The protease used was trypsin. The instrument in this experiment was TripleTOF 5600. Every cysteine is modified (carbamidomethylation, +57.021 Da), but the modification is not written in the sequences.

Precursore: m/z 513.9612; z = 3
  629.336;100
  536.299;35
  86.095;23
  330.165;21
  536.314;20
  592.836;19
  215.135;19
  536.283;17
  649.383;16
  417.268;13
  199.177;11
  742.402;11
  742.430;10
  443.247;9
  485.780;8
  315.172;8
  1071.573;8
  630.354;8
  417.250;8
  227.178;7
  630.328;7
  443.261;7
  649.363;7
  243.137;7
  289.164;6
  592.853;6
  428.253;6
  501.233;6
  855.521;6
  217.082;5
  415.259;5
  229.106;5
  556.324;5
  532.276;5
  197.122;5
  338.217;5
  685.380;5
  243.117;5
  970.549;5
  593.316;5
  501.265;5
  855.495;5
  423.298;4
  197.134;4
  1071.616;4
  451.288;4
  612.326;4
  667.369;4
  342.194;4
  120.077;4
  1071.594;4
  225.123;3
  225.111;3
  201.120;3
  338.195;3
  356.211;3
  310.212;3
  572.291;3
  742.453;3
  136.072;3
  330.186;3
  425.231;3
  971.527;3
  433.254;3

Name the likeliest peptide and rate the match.
ELLITDLLPDNRK
Reliability: 0.99
Could also be: none in contention

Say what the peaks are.
immonium L/I	86.095
a2	215.135
internal TD	217.082
b2-H2O	225.123
internal LL	227.178
b2	243.137
y5^2+	315.172
internal ITD	330.165
b3	356.211
y3	417.250
y7^2+	428.253
y11^3+	433.254
internal LITD	443.247
b4-H2O	451.288
y4	532.276
y9^2+	536.299
y10^2+	592.836
y5	629.336
y11^2+	649.383
b6-H2O	667.369
b6	685.380
y6	742.430
y7	855.495
y8	970.549
y9	1071.573